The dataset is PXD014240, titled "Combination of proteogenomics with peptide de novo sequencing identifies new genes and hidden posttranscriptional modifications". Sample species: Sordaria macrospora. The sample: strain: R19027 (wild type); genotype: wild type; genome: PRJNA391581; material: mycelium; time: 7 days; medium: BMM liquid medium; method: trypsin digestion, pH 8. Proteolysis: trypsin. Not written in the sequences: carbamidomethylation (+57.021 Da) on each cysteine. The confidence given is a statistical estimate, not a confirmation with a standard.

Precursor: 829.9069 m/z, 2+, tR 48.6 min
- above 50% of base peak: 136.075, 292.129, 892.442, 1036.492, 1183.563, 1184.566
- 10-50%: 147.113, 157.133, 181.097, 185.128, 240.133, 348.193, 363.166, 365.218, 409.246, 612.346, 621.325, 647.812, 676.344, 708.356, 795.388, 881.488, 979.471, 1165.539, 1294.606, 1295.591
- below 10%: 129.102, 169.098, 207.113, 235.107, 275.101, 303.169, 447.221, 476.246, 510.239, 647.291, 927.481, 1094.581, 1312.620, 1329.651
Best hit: IAYQFGSPSSPDYVK 0.99
Elemental formula: C77H111N17O24
Calculated mass: 1657.7988 Da
Matched intensity: 79%
Backbone bonds with an ion: 11 of 14
From protein: Inosine/uridine-preferring nucleoside hydrolase domain-containing protein (SMACR_12583, A0A8S8ZQ08)
Taxon: Sordaria macrospora
Peak assignments: Imm-Y 136.075; y8 892.442; y10 1036.492; y11 M+1 1184.566; int. YQ 292.129; y11 1183.563; y5 621.325; int. AYQ 363.166; y9 979.471; b2 185.128; y6 708.356; b3 348.193; y3 409.246; y12-NH3 1294.606; y1 147.113; y7 795.388; a2 157.133; y11-H2O 1165.539; y1-H2O 129.102; int. AY-CO 207.113; b4 476.246; y10-NH3²⁺ 510.239; int. AY 235.107